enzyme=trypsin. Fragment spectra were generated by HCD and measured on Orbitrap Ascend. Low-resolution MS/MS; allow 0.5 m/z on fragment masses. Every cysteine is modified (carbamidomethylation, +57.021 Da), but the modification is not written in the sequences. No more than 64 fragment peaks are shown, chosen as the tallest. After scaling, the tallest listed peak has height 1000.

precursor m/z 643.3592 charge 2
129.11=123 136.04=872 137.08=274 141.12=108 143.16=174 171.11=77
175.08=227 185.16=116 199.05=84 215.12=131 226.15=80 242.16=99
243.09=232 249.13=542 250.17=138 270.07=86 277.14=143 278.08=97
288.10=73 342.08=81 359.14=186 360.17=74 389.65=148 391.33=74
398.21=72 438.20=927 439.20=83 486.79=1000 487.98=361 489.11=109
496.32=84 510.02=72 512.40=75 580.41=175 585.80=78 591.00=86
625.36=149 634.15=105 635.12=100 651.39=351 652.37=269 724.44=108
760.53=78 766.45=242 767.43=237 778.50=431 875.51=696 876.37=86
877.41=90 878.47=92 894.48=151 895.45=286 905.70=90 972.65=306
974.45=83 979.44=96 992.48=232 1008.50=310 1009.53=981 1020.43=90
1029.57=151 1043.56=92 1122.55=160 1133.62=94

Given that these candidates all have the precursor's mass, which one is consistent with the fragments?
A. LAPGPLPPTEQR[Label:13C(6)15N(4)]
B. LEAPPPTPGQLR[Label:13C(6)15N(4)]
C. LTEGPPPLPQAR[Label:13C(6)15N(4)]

Candidate B.

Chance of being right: 99%
Fragment annotation: 185.16 (y1), 215.12 (a2), 243.09 (b2), 438.20 (y8(2+)), 486.79 (y9(2+)), 580.41 (y5), 760.53 (y7-H2O), 778.50 (y7), 875.51 (y8), 876.37 (y8 13C), 972.65 (y9), 1043.56 (y10)